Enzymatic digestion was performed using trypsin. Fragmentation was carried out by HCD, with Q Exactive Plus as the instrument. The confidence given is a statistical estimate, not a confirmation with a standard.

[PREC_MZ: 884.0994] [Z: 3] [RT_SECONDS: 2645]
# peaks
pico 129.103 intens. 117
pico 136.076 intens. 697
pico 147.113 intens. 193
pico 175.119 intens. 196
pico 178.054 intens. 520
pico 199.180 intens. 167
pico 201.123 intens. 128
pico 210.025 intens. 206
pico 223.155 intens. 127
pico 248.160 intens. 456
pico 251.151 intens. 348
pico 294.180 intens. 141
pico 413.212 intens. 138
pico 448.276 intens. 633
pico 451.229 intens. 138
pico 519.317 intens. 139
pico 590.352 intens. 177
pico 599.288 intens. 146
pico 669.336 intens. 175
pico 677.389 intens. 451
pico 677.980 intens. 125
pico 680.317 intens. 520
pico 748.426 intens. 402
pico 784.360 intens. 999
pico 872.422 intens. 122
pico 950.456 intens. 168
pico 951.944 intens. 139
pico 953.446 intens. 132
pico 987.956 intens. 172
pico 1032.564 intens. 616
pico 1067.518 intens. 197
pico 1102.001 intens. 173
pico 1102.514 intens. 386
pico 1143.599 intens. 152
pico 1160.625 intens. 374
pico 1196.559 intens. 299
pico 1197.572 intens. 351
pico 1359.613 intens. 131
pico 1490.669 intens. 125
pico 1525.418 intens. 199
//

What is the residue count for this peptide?
Peptide length = 25 residues.

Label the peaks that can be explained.
| m/z | ion |
|---|---|
| 147.11 | y1 |
| 248.16 | y2 |
| 448.28 | y4 |
| 519.32 | y5 |
| 590.35 | y6 |
| 677.39 | y7 |
| 748.43 | y8 |
| 1032.56 | y11 |
| 1160.63 | y12 |
| 251.15 | b2 |
| 451.23 | b4 |
| 669.34 | b6 |
| 784.36 | b7 |
| 1067.52 | b10 |
| 1196.56 | b11 |
| 1359.61 | b12 |
| 680.32 | b12²⁺ |
| 1490.67 | b13 |
| 951.94 | b17²⁺ |
| 1102.00 | b21²⁺ |
| 129.10 | y1-H2O |
| 1143.60 | y12-NH3 |
| 223.16 | a2 |
| 201.12 | SI internal |
| 413.21 | QGNL internal |
| 136.08 | Y immonium |
| 1197.57 | b11+i |

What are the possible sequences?
1) HLEAFADPSVEYMQGNLASAASITK [almost certain, 99%]